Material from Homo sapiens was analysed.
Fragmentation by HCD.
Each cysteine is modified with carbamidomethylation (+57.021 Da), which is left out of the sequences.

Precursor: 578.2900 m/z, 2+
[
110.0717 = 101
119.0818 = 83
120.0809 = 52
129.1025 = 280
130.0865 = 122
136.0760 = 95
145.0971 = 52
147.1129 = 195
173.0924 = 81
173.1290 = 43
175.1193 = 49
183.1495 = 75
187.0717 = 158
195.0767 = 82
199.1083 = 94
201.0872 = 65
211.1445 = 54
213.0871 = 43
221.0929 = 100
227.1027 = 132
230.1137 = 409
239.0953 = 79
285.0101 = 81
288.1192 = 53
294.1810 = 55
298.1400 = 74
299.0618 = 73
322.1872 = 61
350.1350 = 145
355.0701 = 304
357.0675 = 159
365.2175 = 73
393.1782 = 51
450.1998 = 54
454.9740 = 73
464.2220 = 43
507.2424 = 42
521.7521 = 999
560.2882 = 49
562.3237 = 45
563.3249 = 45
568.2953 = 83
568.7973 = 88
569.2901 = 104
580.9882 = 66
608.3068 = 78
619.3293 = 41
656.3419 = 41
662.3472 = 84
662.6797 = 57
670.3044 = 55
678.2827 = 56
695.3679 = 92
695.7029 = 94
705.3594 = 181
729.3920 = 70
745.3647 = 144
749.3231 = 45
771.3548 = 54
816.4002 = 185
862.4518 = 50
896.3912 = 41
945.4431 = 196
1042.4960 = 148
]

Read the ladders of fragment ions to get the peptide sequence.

Converting the precursor at m/z 578.2900 (2+) to neutral mass gives 1154.565 Da.

y series, reading in from the C-terminus, initial value water plus a proton (19.018):
y1 147.1129: +128.0951 = K
y2 294.1810: +147.0681 = F
y3 365.2175: +71.0365 = A
y5 608.3068: +243.0893 = tentatively D + Q, or E + N, or G + W, order unknown
y6 745.3647: +137.0579 = H
y7 816.4002: +71.0355 = A
y8 945.4431: +129.0429 = E
y9 1042.4960: +97.0529 = P
From the last y ion up to MH+: 113.08 = L/I

Result: LPEAH[243.0893 Da]AFK, incomplete where a mass is shown. Any L could be I.

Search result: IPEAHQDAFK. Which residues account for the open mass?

243.0893 = QD (calculated 243.086)
Peptide mass: 1154.572 Da (calculated).

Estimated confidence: probable
Fragment annotation: 110.0717 immonium H | 120.0809 immonium F | 129.1025 y1-H2O | 130.0865 y1-NH3 | 147.1129 y1 | 183.1495 a2 | 211.1445 b2 | 294.1810 y2 | 298.1400 PEA internal | 365.2175 y3 | 464.2220 y8-H2O++ | 521.7521 y9++ | 569.2901 precursor-H2O++ | 608.3068 y5 | 678.2827 PEAHQD internal | 745.3647 y6 | 816.4002 y7 | 945.4431 y8 | 1042.4960 y9